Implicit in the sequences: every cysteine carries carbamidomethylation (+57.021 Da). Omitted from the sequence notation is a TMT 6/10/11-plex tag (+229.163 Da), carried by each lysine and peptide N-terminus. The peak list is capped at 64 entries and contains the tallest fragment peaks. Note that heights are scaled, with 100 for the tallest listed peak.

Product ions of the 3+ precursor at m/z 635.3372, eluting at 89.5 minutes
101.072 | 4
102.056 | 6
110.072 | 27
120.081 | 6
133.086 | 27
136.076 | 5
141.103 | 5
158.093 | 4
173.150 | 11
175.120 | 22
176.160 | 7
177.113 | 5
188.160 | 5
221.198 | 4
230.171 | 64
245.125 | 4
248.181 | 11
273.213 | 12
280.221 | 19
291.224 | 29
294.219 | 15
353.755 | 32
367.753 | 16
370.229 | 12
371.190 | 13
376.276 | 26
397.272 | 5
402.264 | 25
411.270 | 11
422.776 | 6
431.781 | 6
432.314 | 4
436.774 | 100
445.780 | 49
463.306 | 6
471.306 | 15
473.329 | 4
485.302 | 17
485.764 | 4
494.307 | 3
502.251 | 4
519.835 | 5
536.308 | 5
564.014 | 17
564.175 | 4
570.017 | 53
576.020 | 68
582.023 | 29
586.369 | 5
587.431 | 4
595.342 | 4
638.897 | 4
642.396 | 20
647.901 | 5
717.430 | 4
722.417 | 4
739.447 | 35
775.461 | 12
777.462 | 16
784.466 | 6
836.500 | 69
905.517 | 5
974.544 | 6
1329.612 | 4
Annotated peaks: {"y8": 836.50, "cleaved tag": 230.17, "y7": 739.45, "b3-98^2": 402.26, "y1": 175.12, "y6": 642.40, "b2^2": 367.75, "b1^2": 294.22, "y7^2": 370.23, "imm F": 120.08, "y9-98": 905.52, "b1": 587.43, "y7-17": 722.42, "y1-17": 158.09, "y9^2": 502.25, "b4-98^2": 485.76, "y2-17": 245.13}
Putative IDs:
* KFS[Phospho]S[Phospho]PPPLAVSR [secure]
Modified residues: phosphorylation on S3 and phosphorylation on S4
Elemental formula: C75[13C]8H138N18[15N]2O26P2
Theoretical neutral mass: 1902.9775 Da
Matched intensity: 30%
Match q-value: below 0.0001
Organism: Mus musculus
Neutral mass: 1902.990 Da
Residues the ladder does not order: P7-S11

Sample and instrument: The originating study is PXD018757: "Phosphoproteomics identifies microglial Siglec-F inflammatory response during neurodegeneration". Sample source (organism): Mus musculus. The sample: method: TMT labelled, phosphopeptide enrichment, LC-MS/MS. Cleaved with trypsin. Dissociation method: HCD.